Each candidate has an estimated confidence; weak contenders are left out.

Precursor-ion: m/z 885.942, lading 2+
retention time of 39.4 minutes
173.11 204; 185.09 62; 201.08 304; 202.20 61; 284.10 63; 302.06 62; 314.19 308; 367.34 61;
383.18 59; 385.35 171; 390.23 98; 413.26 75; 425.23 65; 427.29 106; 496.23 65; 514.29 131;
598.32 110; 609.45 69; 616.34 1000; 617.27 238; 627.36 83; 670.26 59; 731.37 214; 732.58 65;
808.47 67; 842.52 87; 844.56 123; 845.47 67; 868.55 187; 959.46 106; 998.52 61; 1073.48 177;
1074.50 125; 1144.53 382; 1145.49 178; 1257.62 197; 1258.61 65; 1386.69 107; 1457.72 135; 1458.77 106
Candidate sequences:
1) TVLAEIANDLDPEGEGK, high, 99%
Modified residues: none
Elemental formula: C75H123N19O30
Matched intensity: 82%
Backbone bonds with an ion: 11 of 16
Measured neutral mass: 1769.869 Da
Stretches of unproven order: T1-V2, P12-E13, G14-K17
Fragment assignments:
y6	616.34
y11	1144.53
b3	314.19
b2	201.08
y6 13C	617.27
y7	731.37
a2	173.11
y12	1257.62
y11 13C	1145.49
y10	1073.48
b4	385.35
y14	1457.72
b5	514.29
y10 13C	1074.50
y8	844.56
y6-H2O	598.32
y13	1386.69
y9	959.46
y14 13C	1458.77
y4	390.23
b6	627.36
b6-H2O	609.45
y8 13C	845.47
b5-H2O	496.23
y12 13C	1258.61
b4-H2O	367.34

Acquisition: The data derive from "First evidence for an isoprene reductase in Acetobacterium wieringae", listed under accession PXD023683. The sample: organism: enrichment culture (Acetobacterium wieringae and Comamonas sp.); material: cells; medium: H2/bicarbonate minimal medium; treatment: no isoprene; time: 10 days. Peptides were generated by digestion with trypsin. Mass spectrometer Orbitrap Fusion Lumos, fragmentation HCD. Fragment tolerance: 0.5 m/z.